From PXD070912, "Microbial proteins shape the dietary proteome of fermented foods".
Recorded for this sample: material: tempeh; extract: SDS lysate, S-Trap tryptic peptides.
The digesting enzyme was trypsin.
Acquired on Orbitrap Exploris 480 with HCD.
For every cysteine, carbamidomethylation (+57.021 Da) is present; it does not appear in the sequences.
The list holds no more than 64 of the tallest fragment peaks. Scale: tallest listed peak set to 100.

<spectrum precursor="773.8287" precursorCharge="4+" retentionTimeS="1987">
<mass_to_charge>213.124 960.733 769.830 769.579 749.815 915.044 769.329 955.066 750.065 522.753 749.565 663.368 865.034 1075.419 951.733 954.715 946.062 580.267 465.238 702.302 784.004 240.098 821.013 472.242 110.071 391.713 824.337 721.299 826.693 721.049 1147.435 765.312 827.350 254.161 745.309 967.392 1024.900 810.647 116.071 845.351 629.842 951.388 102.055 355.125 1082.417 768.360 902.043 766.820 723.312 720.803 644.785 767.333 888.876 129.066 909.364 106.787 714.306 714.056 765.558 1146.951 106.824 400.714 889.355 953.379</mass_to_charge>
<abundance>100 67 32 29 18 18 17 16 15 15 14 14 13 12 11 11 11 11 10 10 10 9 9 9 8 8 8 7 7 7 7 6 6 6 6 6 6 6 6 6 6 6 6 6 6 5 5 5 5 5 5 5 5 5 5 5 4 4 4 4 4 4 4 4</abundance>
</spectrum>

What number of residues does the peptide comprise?
26 residues long.

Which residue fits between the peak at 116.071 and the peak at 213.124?
They sit 97.053 apart, and that matches proline (P) (residue mass 97.053).

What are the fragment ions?
213.124,y2
960.733,b24^3
769.830,p-NH3^4 13C
769.579,p-NH3^4
915.044,b23^3
769.329,p-H2O^4
522.753,b9^2
663.368,b6
1075.419,b18^2
580.267,b10^2
465.238,b8^2
702.302,b12^2
472.242,y8^2
110.071,imm H
391.713,b7-H2O^2
824.337,b14^2
254.161,b2
967.392,y16^2
1024.900,y17^2
810.647,y20^3
116.071,y1
845.351,y14^2
102.055,imm E
1082.417,y18^2
766.820,b13^2
723.312,y12^2
644.785,b11^2
714.306,y12-H2O^2
1146.951,y19^2
400.714,b7^2
953.379,b16^2

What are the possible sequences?
RPSHGKHEDDEDEDEEEDQPRPDHPP
Probability correct: 99%

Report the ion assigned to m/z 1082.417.
The peak at m/z 1082.417 is y18^2: the last 18 residues (DDEDEDEEEDQPRPDHPP), charge 2+.

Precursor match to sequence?
Computed m/z 773.8267, giving +2.6 ppm error.

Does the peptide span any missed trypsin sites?
1 skipped, after K6.